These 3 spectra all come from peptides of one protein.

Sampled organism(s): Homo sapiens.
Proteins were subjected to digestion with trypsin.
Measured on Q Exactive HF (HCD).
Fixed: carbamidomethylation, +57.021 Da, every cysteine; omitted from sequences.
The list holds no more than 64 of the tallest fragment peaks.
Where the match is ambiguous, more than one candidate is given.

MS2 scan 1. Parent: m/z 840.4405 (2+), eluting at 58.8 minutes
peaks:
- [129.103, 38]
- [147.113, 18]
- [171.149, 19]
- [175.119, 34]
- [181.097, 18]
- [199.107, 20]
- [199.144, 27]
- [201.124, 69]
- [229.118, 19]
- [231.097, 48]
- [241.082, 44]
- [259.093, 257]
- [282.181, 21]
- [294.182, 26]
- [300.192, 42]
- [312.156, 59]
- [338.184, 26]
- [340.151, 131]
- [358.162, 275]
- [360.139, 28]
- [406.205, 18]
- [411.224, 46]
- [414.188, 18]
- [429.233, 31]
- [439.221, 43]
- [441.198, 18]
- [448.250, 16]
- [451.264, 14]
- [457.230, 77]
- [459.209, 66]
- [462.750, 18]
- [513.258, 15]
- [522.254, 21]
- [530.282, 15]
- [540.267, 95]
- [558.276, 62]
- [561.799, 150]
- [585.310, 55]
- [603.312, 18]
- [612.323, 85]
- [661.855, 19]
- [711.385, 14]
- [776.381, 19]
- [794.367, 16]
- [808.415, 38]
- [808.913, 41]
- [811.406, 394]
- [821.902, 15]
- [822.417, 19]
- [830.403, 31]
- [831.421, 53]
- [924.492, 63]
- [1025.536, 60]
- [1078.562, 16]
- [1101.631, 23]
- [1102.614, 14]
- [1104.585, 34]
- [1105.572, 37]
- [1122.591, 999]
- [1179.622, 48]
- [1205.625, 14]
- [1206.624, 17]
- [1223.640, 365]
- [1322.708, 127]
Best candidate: EEVVTPTLPEHTATR
Posterior probability: 99%
Ions assigned: int. VV-CO = 171.15, y1 = 175.12, int. TP-H2O = 181.10, int. TP = 199.11, int. VV = 199.14, int. VT = 201.12, int. EV = 229.12, a2 = 231.10, b2-H2O = 241.08, b2 = 259.09, int. VVT-H2O = 282.18, int. VVT = 300.19, b3-H2O = 340.15, b3 = 358.16, y7++ = 406.21, a4 = 429.23, b4-H2O = 439.22, y4 = 448.25, b4 = 457.23, y8++ = 462.75, a5 = 530.28, b5-H2O = 540.27, b5 = 558.28, y10++ = 561.80, y5 = 585.31, y11-H2O++ = 603.31, y11++ = 612.32, y12++ = 661.86, y13++ = 711.39, y7 = 811.41, precursor-H2O++ = 831.42, y8 = 924.49, y9 = 1025.54, y10-H2O = 1104.59, y10-NH3 = 1105.57, y10 = 1122.59, y11-H2O = 1205.63, y11-H2O M+1 = 1206.62, y11 = 1223.64, y12 = 1322.71

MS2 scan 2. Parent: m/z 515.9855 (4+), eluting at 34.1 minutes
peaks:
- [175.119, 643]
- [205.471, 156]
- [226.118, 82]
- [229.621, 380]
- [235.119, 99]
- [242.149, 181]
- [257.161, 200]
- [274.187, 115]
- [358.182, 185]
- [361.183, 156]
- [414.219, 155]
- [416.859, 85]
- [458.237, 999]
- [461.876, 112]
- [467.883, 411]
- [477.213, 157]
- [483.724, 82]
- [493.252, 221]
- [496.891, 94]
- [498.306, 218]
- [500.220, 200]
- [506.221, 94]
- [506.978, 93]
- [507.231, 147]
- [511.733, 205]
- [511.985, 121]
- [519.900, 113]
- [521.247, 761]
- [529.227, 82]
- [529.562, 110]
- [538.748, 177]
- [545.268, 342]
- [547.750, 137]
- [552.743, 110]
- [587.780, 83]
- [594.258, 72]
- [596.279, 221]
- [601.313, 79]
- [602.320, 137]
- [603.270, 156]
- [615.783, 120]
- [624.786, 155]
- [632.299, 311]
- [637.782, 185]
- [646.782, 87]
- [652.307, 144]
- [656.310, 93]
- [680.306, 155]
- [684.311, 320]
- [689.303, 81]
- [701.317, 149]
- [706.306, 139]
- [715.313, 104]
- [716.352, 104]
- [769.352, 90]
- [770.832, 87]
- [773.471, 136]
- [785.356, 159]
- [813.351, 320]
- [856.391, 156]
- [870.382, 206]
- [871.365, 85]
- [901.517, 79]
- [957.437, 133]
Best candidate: RSNYYEGPHTSHSSPADR
Posterior probability: 99%
Ions assigned: y1 = 175.12, y4++ = 229.62, int. PH = 235.12, b3 = 358.18, y3 = 361.18, y12+++ = 416.86, y4 = 458.24, b12+++ = 477.21, a4 = 493.25, b13+++ = 506.22, precursor-NH3++++ = 511.73, precursor-NH3++++ M+1 = 511.99, b4 = 521.25, y10-H2O++ = 538.75, y5 = 545.27, y10++ = 547.75, b9++ = 552.74, b10-H2O++ = 594.26, y11++ = 596.28, b10++ = 603.27, y12-H2O++ = 615.78, y12++ = 624.79, y6 = 632.30, b11-H2O++ = 637.78, b11++ = 646.78, a5 = 656.31, y13-H2O++ = 680.31, b5 = 684.31, y13++ = 689.30, b12-H2O++ = 706.31, b12++ = 715.31, y7 = 769.35, y14++ = 770.83, a6 = 785.36, b6 = 813.35, y8 = 856.39, b7 = 870.38, y9 = 957.44

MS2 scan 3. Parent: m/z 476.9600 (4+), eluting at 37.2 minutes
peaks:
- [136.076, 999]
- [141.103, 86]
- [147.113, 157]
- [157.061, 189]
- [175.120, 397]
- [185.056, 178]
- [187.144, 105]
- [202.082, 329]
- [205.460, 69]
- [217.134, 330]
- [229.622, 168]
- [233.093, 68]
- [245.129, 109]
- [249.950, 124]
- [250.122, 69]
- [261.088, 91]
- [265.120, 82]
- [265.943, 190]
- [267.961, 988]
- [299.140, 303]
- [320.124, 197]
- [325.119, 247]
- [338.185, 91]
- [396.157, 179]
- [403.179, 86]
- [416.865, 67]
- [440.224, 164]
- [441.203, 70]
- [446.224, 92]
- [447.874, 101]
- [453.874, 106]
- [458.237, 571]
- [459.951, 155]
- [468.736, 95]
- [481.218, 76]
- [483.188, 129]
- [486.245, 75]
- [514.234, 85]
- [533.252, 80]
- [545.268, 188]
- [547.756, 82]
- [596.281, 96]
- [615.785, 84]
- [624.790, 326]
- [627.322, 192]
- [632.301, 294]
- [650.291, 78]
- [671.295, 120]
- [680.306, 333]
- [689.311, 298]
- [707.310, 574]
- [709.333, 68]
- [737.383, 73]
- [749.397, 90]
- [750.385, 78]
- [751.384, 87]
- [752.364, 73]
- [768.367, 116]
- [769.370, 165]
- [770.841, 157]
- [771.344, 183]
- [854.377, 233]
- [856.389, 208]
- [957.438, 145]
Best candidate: SNYYEGPHTSHSSPADR
Posterior probability: 99%
Ions assigned: Y immonium = 136.08, y1 = 175.12, b2-NH3 = 185.06, b2 = 202.08, y4++ = 229.62, y12+++ = 416.87, y4-H2O = 440.22, y4-NH3 = 441.20, y4 = 458.24, y14+++ = 514.23, y5 = 545.27, y10++ = 547.76, y11++ = 596.28, y12-H2O++ = 615.79, y12++ = 624.79, y6 = 632.30, y13-H2O++ = 680.31, y13++ = 689.31, y7 = 769.37, y14++ = 770.84, y14++ M+1 = 771.34, y8 = 856.39, y9 = 957.44

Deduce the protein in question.
Isoform 3 of NTF2-related export protein 2 (NXT2, Q9NPJ8-3).

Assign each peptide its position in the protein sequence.
RSNYYEGPHTSHSSPADR (19-36), SNYYEGPHTSHSSPADR (20-36), EEVVTPTLPEHTATR (39-53).

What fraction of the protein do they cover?
33 of the 197 residues, or 17%.